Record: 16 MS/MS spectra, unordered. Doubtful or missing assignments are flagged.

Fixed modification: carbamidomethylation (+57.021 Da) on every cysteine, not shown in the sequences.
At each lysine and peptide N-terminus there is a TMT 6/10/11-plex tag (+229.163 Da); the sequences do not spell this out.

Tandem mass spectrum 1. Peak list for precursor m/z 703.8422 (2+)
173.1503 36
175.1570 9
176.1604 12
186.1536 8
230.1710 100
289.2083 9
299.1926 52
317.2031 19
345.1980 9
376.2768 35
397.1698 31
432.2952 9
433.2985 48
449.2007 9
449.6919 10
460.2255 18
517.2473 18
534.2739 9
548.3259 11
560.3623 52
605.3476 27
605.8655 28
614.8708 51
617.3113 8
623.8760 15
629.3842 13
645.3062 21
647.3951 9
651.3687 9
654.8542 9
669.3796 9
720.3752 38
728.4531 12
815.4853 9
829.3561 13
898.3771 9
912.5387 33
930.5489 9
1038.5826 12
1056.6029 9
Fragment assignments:
376.2768	y1
560.3623	y3
397.1698	b1
629.3842	y4-H3PO4
728.4531	y5-H3PO4
815.4853	y6-H3PO4
912.5387	y7-H3PO4
654.8542	prec-H3PO4^2
230.1710	cleaved tag
Possible identities:
#1 S(+79.97)PSVS(+79.97)PSK: 90%
#2 S(+79.97)PSVSPS(+79.97)K: 5%
Same sequence; the site is what is uncertain.

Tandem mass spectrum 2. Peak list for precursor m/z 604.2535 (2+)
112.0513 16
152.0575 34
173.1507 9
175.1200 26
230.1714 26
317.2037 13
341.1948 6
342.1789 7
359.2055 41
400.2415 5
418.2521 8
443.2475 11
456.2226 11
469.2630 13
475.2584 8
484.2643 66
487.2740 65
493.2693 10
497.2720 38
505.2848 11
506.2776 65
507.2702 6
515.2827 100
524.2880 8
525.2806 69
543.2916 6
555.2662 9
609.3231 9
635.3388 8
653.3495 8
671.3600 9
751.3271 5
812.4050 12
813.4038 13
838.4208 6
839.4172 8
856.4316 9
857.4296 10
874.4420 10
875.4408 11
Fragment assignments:
175.1200	y1
359.2055	y3
317.2037	b1
418.2521	b2
341.1948	y3-H2O
342.1789	y3-NH3
525.2806	y5-H3PO4
400.2415	b2-H2O
487.2740	b3-H3PO4
751.3271	b5-H3PO4
555.2662	prec-H3PO4^2
230.1714	cleaved tag
Possible identities:
#1 STS(+79.97)PS(+79.97)PSR: 98%

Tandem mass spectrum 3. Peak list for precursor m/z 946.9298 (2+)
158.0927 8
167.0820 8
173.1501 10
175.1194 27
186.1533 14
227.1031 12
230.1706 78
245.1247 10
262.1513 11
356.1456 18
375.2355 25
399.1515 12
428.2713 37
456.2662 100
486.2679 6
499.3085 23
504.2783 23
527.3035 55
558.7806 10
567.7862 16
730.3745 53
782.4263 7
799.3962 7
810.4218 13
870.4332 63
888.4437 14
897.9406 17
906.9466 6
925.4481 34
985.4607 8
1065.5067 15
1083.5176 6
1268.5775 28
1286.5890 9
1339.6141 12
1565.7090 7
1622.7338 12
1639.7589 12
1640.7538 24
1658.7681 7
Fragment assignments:
175.1194	y1
262.1513	y2
375.2355	y3
504.2783	y4
730.3745	y6
456.2662	b2
527.3035	b3
810.4218	b6
925.4481	b7
158.0927	y1-NH3
245.1247	y2-NH3
486.2679	y4-H2O
799.3962	y7-H3PO4
870.4332	y8-H3PO4
985.4607	y9-H3PO4
1268.5775	y12-H3PO4
1339.6141	y13-H3PO4
1065.5067	b9-H3PO4
428.2713	a2
499.3085	a3
782.4263	a6
897.9406	prec-H3PO4^2
227.1031	internal-PE
356.1456	internal-PEE
399.1515	internal-PGED
230.1706	cleaved tag
Possible identities:
#1 PEAPGEDAS(+79.97)PEELSR: 99%

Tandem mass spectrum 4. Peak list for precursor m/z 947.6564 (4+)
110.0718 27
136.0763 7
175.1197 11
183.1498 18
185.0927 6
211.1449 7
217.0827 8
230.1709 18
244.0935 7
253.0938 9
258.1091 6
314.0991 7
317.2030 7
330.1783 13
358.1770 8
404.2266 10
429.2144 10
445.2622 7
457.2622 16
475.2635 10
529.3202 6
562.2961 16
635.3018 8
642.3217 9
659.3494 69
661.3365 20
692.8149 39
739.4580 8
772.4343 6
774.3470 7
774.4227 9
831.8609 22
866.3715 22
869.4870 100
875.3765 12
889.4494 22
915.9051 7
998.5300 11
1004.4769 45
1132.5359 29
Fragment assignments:
175.1197	y1
404.2266	y4
475.2635	y5
562.2961	y6
659.3494	y7
330.1783	y7^2
772.4343	y8
869.4870	y9
998.5300	y10
317.2030	b1
445.2622	b2
661.3365	b4
774.4227	b5
889.4494	b6
1004.4769	b7
1132.5359	b8
635.3018	b9^2
692.8149	b10^2
774.3470	b11^2
831.8609	b12^2
642.3217	y7-NH3
866.3715	b13-H3PO4^2
915.9051	b14-H3PO4^2
183.1498	internal-PL-CO
185.0927	internal-PS
211.1449	internal-PL
217.0827	internal-SE
244.0935	internal-DQ
253.0938	internal-HD
258.1091	internal-QE
110.0718	Imm-H
136.0763	Imm-Y
230.1709	cleaved tag
Possible identities:
#1 SQSELDDQHDYDS(+79.97)VASDEDTDQEPLPSAGATR: 55%
#2 SQSELDDQHDYDSVAS(+79.97)DEDTDQEPLPSAGATR: 25%
#3 SQSELDDQHDYDSVASDEDT(+79.97)DQEPLPSAGATR: 15%
Same sequence; the site is what is uncertain.

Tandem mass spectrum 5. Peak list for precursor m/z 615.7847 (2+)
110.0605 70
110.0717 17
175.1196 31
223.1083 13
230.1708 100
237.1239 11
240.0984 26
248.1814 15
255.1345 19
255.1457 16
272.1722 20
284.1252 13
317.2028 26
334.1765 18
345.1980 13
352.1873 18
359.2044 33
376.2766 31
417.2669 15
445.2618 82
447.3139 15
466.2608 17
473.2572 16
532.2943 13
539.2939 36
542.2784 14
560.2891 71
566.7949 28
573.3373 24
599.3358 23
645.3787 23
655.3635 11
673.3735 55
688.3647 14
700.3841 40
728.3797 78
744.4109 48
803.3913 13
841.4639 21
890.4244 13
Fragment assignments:
175.1196	y1
473.2572	b2
560.2891	b3
673.3735	b4
542.2784	b3-H2O
655.3635	b4-H2O
445.2618	a2
532.2943	a3
645.3787	a4
566.7949	prec-H3PO4^2
230.1708	cleaved tag
Possible identities:
#1 ENSITS(+79.97)DR: 80%
#2 ENSIT(+79.97)SDR: 15%
Same sequence; the site is what is uncertain.

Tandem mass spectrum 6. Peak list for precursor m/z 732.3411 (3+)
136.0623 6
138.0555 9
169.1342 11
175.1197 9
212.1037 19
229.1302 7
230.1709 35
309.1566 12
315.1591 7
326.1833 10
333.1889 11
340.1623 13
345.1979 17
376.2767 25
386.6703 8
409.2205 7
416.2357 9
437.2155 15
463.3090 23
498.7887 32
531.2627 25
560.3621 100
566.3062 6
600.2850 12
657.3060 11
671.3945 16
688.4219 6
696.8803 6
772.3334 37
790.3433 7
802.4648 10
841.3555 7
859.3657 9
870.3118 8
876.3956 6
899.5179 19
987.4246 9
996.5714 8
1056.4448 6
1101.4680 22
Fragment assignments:
376.2767	y1
463.3090	y2
560.3621	y3
688.4219	y4
802.4648	y5
899.5179	y6
996.5714	y7
498.7887	y7^2
345.1979	b1
416.2357	b2
531.2627	b3
870.3118	b6
671.3945	y4-NH3
600.2850	b4-H3PO4
657.3060	b5-H3PO4
772.3334	b6-H3PO4
859.3657	b7-H3PO4
987.4246	b8-H3PO4
1101.4680	b9-H3PO4
212.1037	internal-NP
309.1566	internal-NPP
340.1623	internal-QNP
437.2155	internal-QNPP
230.1709	cleaved tag
Possible identities:
#1 DADS(+79.97)GDSQNPPNQPSK: 98%

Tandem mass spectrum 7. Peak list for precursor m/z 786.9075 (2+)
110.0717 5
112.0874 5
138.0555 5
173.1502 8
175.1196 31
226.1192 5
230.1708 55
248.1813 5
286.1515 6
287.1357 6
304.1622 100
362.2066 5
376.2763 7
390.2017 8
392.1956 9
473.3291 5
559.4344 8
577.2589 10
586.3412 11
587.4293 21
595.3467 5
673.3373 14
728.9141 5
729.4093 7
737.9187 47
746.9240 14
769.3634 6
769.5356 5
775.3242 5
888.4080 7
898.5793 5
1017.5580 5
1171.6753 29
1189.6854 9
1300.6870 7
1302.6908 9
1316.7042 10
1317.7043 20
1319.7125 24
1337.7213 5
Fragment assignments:
175.1196	y1
304.1622	y2
577.2589	y5
587.4293	b1
286.1515	y2-H2O
287.1357	y2-NH3
775.3242	y7-H3PO4
888.4080	y8-H3PO4
769.5356	b3-H3PO4
898.5793	b4-H3PO4
1171.6753	b7-H3PO4
586.3412	b7-H3PO4^2
1300.6870	b8-H3PO4
559.4344	a1
737.9187	prec-H3PO4^2
112.0874	Imm-R-NH3
230.1708	cleaved tag
Possible identities:
#1 KLS(+79.97)EASDER: 98%

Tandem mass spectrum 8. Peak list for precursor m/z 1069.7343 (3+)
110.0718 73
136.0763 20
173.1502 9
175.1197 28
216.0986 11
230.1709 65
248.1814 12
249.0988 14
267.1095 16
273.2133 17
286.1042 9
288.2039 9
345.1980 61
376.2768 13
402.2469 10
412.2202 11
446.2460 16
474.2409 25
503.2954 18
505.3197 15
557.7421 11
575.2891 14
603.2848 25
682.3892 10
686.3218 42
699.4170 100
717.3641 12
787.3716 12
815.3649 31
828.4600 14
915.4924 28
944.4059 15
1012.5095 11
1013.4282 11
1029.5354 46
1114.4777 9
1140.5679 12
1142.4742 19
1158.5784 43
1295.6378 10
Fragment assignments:
175.1197	y1
288.2039	y2
402.2469	y3
503.2954	y4
699.4170	y6
828.4600	y7
915.4924	y8
1029.5354	y9
1158.5784	y10
1295.6378	y11
345.1980	b1
474.2409	b2
603.2848	b3
682.3892	y6-NH3
1012.5095	y9-NH3
1140.5679	y10-H2O
686.3218	b4-H3PO4
815.3649	b5-H3PO4
944.4059	b6-H3PO4
446.2460	a2
575.2891	a3
216.0986	internal-TN
249.0988	internal-EH-H2O
267.1095	internal-EH
412.2202	internal-PVTN
110.0718	Imm-H
136.0763	Imm-Y
230.1709	cleaved tag
Possible identities:
#1 DEET(+79.97)EES(+79.97)EYDS(+79.97)EHENSEPVTNIR: 55%
#2 DEET(+79.97)EESEY(+79.97)DS(+79.97)EHENSEPVTNIR: 30%
#3 DEET(+79.97)EES(+79.97)EY(+79.97)DSEHENSEPVTNIR: 15%
Same sequence; the site is what is uncertain.

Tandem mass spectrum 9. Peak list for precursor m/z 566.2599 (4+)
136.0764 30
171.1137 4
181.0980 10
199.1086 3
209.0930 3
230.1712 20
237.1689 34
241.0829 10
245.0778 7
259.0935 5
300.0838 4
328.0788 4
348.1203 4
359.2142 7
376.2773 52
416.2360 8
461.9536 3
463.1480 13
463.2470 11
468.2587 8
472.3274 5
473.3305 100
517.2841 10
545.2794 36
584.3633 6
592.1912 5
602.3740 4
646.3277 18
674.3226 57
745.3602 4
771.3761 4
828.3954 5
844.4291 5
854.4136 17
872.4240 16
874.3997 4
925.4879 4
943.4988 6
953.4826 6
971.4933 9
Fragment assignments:
376.2773	y1
473.3305	y2
237.1689	y2^2
602.3740	y3
359.2142	b1
416.2360	b2
545.2794	b3
674.3226	b4
771.3761	b5
872.4240	b6
971.4933	b7
584.3633	y3-H2O
854.4136	b6-H2O
953.4826	b7-H2O
517.2841	a3
646.3277	a4
844.4291	a6
943.4988	a7
171.1137	internal-PT-CO
181.0980	internal-PT-H2O
199.1086	internal-PT
241.0829	internal-EE-H2O
245.0778	internal-DE
259.0935	internal-EE
136.0764	Imm-Y
230.1712	cleaved tag
Possible identities:
#1 EGEEPTVYS(+79.97)DDEEPK: 90%
#2 EGEEPTVY(+79.97)SDDEEPK: 5%
Same sequence; the site is what is uncertain.

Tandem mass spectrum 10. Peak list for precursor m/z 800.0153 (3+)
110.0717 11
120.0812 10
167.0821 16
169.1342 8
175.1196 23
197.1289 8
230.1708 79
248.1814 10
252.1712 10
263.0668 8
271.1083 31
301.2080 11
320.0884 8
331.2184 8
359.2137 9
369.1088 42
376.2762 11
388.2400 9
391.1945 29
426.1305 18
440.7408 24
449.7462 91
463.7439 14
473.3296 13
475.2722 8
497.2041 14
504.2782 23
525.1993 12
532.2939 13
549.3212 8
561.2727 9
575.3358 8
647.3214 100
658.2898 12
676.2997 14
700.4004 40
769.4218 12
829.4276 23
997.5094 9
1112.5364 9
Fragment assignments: -
Possible identities: unidentified

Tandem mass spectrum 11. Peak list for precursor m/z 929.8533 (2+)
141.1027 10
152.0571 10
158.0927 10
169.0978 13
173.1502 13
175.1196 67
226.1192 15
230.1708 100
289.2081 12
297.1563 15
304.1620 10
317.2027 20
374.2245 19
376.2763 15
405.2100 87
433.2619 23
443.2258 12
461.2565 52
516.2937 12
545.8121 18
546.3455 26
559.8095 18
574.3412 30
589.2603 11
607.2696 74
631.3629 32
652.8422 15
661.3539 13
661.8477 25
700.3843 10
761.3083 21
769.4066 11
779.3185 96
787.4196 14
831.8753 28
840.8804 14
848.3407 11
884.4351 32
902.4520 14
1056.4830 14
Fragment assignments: -
Possible identities: none found

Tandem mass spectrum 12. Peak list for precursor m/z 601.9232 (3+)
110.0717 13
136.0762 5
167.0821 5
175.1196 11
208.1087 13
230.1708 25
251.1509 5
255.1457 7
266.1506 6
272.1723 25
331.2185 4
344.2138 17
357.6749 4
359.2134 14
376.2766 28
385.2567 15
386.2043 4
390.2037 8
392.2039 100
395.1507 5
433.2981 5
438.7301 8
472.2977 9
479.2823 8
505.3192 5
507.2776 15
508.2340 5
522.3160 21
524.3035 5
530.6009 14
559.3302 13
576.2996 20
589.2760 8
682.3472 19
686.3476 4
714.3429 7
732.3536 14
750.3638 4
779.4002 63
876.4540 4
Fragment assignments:
175.1196	y1
272.1723	y2
385.2567	y3
522.3160	y4
682.3472	y5
779.4002	y6
390.2037	y6^2
876.4540	y7
438.7301	y7^2
344.2138	b1
507.2776	b2
255.1457	y2-NH3
576.2996	b3-H3PO4
479.2823	a2
251.1509	internal-HL
395.1507	internal-PCH
508.2340	internal-PCHL
110.0717	Imm-H
136.0762	Imm-Y
230.1708	cleaved tag
Possible identities:
#1 NYS(+79.97)SS(+79.97)PPCHLPR: 60%
#2 NYSS(+79.97)S(+79.97)PPCHLPR: 20%
#3 NYS(+79.97)S(+79.97)SPPCHLPR: 15%
Same sequence; the site is what is uncertain.

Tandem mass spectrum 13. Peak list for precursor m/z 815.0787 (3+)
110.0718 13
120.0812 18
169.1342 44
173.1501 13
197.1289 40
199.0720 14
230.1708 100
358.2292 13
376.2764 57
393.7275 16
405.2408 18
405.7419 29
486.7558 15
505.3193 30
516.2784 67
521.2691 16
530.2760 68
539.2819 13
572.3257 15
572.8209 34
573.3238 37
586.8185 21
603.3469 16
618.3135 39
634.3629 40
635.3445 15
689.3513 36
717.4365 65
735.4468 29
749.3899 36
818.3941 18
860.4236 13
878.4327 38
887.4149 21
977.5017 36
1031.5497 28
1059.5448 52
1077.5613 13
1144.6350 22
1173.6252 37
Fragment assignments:
376.2764	y1
505.3193	y2
634.3629	y3
749.3899	y4
878.4327	y5
977.5017	y6
1173.6252	y8
860.4236	y5-H2O
603.3469	b3-NH3
393.7275	b5-H3PO4^2
1059.5448	b8-H3PO4
530.2760	b8-H3PO4^2
586.8185	b9-H3PO4^2
635.3445	b10-H3PO4^2
169.1342	internal-PV-CO
197.1289	internal-PV
230.1708	cleaved tag
Possible identities:
#1 ARYPS(+79.97)GSEIPVVEDEEK: 85%
#2 ARYPSGS(+79.97)EIPVVEDEEK: 15%
Same sequence; the site is what is uncertain.

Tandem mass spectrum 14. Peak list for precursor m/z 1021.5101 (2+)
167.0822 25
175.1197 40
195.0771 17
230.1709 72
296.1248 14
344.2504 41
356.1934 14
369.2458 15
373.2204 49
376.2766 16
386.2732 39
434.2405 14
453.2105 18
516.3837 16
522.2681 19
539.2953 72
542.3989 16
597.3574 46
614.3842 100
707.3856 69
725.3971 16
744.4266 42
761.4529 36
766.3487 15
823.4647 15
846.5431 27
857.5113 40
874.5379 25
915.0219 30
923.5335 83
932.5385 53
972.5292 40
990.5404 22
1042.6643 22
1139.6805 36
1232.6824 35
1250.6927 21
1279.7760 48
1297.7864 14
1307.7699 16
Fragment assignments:
175.1197	y1
373.2204	y3
386.2732	b1
614.3842	b3
761.4529	b4
874.5379	b5
356.1934	y3-NH3
539.2953	y5-H3PO4
707.3856	y7-H3PO4
597.3574	b3-NH3
744.4266	b4-NH3
857.5113	b5-NH3
1139.6805	b8-H3PO4
1307.7699	b10-H3PO4
846.5431	a5
972.5292	prec-H3PO4^2
230.1709	cleaved tag
Possible identities:
#1 RIDFIPVS(+79.97)PAPS(+79.97)PTR: 99%

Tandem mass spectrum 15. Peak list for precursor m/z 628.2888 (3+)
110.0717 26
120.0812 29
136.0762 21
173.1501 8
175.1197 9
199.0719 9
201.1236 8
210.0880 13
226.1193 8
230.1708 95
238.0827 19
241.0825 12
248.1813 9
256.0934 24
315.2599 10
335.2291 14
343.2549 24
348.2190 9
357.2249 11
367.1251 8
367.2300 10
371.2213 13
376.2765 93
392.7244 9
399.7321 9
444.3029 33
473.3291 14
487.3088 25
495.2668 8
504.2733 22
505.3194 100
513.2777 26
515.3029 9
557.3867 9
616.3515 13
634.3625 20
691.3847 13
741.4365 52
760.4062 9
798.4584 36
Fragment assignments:
376.2765	y1
505.3194	y2
634.3625	y3
691.3847	y4
343.2549	b1
444.3029	b2
557.3867	b3
487.3088	y2-H2O
616.3515	y3-H2O
760.4062	y5-H3PO4
741.4365	b5-H3PO4
798.4584	b6-H3PO4
315.2599	a1
230.1708	cleaved tag
Possible identities:
#1 LTLS(+79.97)DGES(+79.97)GEEK: 99%

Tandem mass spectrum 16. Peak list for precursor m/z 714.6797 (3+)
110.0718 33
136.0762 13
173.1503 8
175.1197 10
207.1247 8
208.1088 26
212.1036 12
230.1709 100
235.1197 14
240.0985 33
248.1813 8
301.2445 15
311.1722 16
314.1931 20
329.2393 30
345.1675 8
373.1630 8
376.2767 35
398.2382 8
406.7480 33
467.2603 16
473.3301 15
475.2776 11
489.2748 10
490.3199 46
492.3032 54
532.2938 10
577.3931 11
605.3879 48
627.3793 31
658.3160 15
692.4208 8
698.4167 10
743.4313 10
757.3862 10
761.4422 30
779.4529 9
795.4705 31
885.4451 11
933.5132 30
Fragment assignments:
376.2767	y1
490.3199	y2
627.3793	y3
314.1931	y3^2
698.4167	y4
795.4705	y5
398.2382	y5^2
329.2393	b1
492.3032	b2
605.3879	b3
692.4208	b4
779.4529	b5
761.4422	b5-H2O
301.2445	a1
577.3931	a3
207.1247	internal-PH-CO
235.1197	internal-PH
110.0718	Imm-H
136.0762	Imm-Y
230.1709	cleaved tag
Possible identities:
#1 VYISSPHS(+79.97)S(+79.97)PAHNK: 70%
#2 VYISS(+79.97)PHSS(+79.97)PAHNK: 15%
#3 VYISS(+79.97)PHS(+79.97)SPAHNK: 10%
Same sequence; the site is what is uncertain.

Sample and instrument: The sample was prepared from Mus musculus.